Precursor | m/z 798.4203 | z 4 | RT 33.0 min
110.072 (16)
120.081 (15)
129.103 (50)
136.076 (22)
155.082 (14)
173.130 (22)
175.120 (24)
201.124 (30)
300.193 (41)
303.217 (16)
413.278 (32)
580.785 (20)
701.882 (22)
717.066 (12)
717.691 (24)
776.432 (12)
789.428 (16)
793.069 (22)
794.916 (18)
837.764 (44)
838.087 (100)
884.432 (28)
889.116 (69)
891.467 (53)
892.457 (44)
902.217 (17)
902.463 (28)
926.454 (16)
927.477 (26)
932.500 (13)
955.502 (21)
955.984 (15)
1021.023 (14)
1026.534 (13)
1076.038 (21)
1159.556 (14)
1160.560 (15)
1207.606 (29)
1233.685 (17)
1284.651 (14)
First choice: TVVILPGPPFEMQPMFENHVRPELEKR
Confidence: probable
Mods: none
Formula: C145H228N38O39S2
Calculated monoisotopic mass: 3189.6467 Da
Precursor error: +1.7 ppm
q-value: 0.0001
From protein: Putative competence-damage inducible protein (cinA, A0A8S0XCI5)
Location: 145-171
Protein's organism: Acididesulfobacillus acetoxydans
Neutral mass: 3189.652 Da
Order not shown by the fragments: T1-V2, P9-E11, P14-E25
Ions assigned:
  110.072 Imm-H
  120.081 Imm-F
  173.130 a2
  175.120 y1
  201.124 b2
  300.193 b3
  303.217 y2
  413.278 b4
  837.764 y20+++
  889.116 y22+++
  891.467 y14++
  955.502 y15++
  1021.023 y16++
  1207.606 y19++
  1284.651 y21++

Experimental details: In terms of species, the sample is from Acididesulfobacillus acetoxydans. Conditions of this sample: strain: DSM 29876; material: cells; medium: anoxic basal medium with glycerol and yeast extract; time: mid-exponential phase; treatment: nitrate as electron acceptor (20 mM nitrate). Protease for the digest: trypsin. How were the spectra acquired? On Orbitrap Exploris 480, using HCD.